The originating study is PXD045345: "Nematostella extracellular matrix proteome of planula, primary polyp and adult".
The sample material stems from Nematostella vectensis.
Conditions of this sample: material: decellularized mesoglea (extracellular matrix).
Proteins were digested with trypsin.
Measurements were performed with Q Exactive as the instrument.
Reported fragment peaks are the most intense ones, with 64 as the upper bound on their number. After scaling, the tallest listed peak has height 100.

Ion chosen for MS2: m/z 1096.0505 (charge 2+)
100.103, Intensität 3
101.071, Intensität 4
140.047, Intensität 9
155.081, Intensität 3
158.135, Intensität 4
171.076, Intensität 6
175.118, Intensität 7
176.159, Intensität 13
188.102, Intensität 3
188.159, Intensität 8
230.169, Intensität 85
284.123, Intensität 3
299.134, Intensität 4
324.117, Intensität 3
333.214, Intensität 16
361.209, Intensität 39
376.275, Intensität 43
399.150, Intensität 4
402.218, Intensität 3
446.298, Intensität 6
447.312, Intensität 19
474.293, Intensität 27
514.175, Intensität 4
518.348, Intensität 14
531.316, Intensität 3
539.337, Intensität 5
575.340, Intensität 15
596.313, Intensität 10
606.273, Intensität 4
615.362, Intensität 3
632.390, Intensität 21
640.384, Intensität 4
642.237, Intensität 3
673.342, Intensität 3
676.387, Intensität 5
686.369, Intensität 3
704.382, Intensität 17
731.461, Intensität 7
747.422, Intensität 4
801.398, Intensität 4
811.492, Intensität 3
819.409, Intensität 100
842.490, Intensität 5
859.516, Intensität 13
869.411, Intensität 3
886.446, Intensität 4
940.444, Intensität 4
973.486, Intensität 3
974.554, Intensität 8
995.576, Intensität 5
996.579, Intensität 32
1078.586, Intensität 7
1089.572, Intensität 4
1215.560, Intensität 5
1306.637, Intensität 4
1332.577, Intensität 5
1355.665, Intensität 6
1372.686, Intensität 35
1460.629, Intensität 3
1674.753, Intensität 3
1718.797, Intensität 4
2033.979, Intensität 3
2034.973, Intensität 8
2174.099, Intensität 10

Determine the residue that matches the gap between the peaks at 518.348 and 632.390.
For a gap of 114.042, the match is asparagine (N), with residue mass 114.043.

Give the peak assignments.
* 376.28 = y1
* 447.31 = y2
* 518.35 = y3
* 632.39 = y4
* 731.46 = y5
* 859.52 = y6
* 1089.57 = y8
* 1372.69 = y11
* 361.21 = b1
* 474.29 = b2
* 575.34 = b3
* 704.38 = b4
* 819.41 = b5
* 973.49 = b7
* 1332.58 = b10
* 1460.63 = b11
* 615.36 = y4-NH3
* 842.49 = y6-NH3
* 1355.67 = y11-NH3
* 686.37 = b4-H2O
* 801.40 = b5-H2O
* 333.21 = a1
* 446.30 = a2
* 676.39 = a4
* 155.08 = internal PG
* 284.12 = internal PGE
* 399.15 = internal EDPG
* 514.18 = internal PGEDD
* 642.24 = internal PGEDDQ
* 101.07 = immonium Q
* 230.17 = tag ion

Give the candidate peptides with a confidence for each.
(tmt)-MLTEDPGEDDQVNAAK(tmt)
P(correct): 0.99

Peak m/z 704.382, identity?
The ion observed at m/z 704.382 is b4. It represents the first 4 residues (MLTE), charge 1+.

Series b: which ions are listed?
b1, b2, b3, b4, b5, b7, b10 and b11.

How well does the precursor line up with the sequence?
Computed m/z 1096.0513, giving -0.7 ppm error.